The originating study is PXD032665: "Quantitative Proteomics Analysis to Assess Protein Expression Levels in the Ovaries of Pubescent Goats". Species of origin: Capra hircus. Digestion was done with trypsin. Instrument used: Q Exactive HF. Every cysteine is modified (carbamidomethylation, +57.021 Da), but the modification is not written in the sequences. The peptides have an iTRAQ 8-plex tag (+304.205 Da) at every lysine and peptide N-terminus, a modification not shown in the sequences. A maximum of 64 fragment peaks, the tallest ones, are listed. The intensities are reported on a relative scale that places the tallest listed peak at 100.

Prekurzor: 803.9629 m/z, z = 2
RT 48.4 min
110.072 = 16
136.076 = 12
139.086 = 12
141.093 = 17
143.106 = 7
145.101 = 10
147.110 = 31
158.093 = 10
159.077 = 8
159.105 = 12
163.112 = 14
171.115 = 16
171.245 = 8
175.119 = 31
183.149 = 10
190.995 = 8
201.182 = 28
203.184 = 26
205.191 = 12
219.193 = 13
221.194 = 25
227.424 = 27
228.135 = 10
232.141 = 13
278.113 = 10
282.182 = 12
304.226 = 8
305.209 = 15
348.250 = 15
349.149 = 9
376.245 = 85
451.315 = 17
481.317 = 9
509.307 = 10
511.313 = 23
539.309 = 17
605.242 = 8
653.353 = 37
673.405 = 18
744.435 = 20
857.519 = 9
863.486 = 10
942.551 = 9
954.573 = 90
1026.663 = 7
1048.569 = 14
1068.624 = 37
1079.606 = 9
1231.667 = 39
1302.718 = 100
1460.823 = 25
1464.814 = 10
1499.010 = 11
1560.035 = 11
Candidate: AYNPLAGGLLTGR
Estimated confidence: secure, 99%
Other possibilities: none close
Modified residues: only the fixed ones
Chemical formula: C65[13C]7H119N20[15N]O20
Theoretical neutral mass: 1605.9145 Da
Share of listed intensity explained: 50%
Bonds covered: 9 of 12
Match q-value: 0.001
Observed mass: 1605.911 Da
Assignments: 175.119 y1+ +R | 232.141 y2+ +G | 673.405 y7+ | 744.435 y8+ +A | 857.519 y9+ +L | 954.573 y10+ +P | 1068.624 y11+ +N | 1231.667 y12+ +Y | 376.245 b1+ +A | 539.309 b2+ +Y | 653.353 b3+ +N | 863.486 b5+ +PL | 1048.569 b8+ +AGG | 158.093 y1-NH3+ | 348.250 a1+ | 511.313 a2+ | 159.077 internal-TG | 228.135 internal-GGL | 278.113 internal-YN | 282.182 internal-PLA | 509.307 internal-PLAGGL | 136.076 immonium Y